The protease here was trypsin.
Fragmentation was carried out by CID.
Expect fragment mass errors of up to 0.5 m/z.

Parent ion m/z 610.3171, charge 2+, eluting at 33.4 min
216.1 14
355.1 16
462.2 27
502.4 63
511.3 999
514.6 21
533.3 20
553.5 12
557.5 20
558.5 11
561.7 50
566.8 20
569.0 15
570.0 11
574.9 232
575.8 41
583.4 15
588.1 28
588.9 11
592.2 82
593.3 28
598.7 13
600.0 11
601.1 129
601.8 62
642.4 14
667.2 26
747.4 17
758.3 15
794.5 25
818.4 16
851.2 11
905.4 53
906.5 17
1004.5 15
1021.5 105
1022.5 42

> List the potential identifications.
1. TNVSADVASTVR | almost certain, 99%

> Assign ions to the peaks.
462.2,y4
533.3,y5 +A
905.4,y9
758.3,b8
601.1,prec-18^2
906.5,y9 iso1

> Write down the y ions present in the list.
y4, y5 and y9.

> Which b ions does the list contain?
b8.